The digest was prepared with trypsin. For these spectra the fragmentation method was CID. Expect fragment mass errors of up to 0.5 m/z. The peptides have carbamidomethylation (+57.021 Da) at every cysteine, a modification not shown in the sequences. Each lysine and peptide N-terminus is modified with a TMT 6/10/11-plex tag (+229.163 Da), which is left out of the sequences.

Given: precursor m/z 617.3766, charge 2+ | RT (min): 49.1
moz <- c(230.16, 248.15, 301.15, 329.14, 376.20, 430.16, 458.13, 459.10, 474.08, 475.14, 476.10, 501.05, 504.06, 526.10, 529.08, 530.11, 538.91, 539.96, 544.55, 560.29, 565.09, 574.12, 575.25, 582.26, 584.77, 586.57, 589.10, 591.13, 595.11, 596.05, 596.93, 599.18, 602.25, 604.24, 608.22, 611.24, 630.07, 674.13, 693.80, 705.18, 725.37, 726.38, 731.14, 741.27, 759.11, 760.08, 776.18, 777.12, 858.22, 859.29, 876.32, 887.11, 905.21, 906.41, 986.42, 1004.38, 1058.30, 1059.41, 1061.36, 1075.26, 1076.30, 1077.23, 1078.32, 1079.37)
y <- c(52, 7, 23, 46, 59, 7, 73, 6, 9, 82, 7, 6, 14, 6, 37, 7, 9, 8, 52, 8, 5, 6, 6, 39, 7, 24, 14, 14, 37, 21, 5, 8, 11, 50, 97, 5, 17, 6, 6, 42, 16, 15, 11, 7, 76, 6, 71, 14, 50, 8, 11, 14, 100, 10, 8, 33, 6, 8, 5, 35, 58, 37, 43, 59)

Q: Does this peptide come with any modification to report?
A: No, there is none to report.

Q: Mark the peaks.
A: y1 = 376.20, y2 = 475.14, y3 = 604.24, y4 = 705.18, y5 = 776.18, y6 = 905.21, b1 = 329.14, b2 = 458.13, b3 = 529.08, b4 = 630.07, b5 = 759.11, b6 = 858.22, b5-H2O = 741.27, a1 = 301.15, a2 = 430.16, a3 = 501.05, a4 = 602.25, a5 = 731.14, precursor-H2O^2+ = 608.22, b2 isotope = 459.10, y2 isotope = 476.10, b3 isotope = 530.11, b5 isotope = 760.08, y5 isotope = 777.12, b6 isotope = 859.29

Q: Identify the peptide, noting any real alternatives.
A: VEATEVK (confidence 99%)